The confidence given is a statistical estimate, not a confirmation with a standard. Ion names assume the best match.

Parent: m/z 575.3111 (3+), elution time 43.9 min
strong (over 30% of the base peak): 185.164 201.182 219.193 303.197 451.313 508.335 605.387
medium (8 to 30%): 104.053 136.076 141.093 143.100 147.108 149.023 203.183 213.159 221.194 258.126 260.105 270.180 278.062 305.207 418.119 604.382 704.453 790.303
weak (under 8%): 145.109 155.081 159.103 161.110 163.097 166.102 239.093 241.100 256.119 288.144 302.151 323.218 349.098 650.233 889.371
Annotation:
- y3, 605.387
- y3^2, 303.197
- y2, 508.335
- a2, 185.164
- y1, 451.313
- b2, 213.159
- b3, 270.180
- cleaved tag, 305.207
- y4, 704.453
- internal-GMA, 260.105
- internal-C(mmts)Q, 278.062
- imm M, 104.053
- b9-H2O, 889.371
- internal-LGM, 302.151
- internal-AC(mmts)Q, 349.098
- internal-PG, 155.081
Putative peptide: VLGMAC(mmts)QGTIVPGK(itraq8), probability 90%
Modifications: methylthio (MMTS) blocking on C6 and an iTRAQ 8-plex tag on K14 | Formula: C67[13C]7H130N19[15N]O20S3 | Precursor error: -1.3 ppm | Backbone bonds with an ion: 6 of 13 | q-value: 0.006 | Residues the ladder does not order: V1-L2, M4-I10

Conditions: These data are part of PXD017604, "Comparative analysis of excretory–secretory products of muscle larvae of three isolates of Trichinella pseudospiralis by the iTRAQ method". The sample derives from Trichinella pseudospiralis. The sample: material: excretory-secretory products of muscle larvae; time: muscle larva stage; isolates mixed: USA, Australia, Russia (2 channels each). The proteins had been digested by trypsin. Acquisition instrument: Q Exactive.